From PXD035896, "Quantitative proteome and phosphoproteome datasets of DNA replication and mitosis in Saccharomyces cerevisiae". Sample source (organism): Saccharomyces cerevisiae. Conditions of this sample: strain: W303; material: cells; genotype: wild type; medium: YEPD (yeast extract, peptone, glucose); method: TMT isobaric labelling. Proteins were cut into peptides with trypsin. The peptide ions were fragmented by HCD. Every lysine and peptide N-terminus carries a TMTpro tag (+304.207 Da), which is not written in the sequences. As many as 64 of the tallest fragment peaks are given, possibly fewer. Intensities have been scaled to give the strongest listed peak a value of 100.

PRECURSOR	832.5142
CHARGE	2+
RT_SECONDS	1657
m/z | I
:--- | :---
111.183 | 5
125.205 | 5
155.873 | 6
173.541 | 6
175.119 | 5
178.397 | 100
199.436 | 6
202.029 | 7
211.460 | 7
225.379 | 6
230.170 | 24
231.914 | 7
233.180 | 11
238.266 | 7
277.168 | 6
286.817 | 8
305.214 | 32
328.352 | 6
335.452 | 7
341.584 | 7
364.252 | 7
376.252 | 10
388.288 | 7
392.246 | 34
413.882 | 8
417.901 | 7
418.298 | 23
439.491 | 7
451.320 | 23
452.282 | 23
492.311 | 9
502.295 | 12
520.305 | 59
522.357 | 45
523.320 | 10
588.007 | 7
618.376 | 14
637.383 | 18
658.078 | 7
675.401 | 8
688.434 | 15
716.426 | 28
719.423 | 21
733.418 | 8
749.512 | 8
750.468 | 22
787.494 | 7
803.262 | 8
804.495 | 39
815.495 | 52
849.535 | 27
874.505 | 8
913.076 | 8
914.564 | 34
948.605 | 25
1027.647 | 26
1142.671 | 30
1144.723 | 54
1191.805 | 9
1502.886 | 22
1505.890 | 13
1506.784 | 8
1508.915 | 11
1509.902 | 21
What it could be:
1) SQPVVVIDAK	0.99
Mods: only the fixed ones | Elemental formula: C63[13C]14H132N14[15N]4O21 | Calculated mass: 1663.0166 Da | Error: -1.6 ppm | Cleavages seen: 8 of 9 | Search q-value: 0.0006 | Organism: Saccharomyces cerevisiae | Order not fixed by the main ion series: P3-V4
Annotation: cleaved tag at 305.21, a1 at 364.25, b1 at 392.25, y1 at 451.32, a2 at 492.31, b2-H2O at 502.30, b2 at 520.31, y2 at 522.36, y3 at 637.38, a4 at 688.43, b4 at 716.43, y4 at 750.47, a5 at 787.49, b5 at 815.50, y5 at 849.54, b6 at 914.56, y6 at 948.61, b7 at 1027.65, b8 at 1142.67, y8 at 1144.72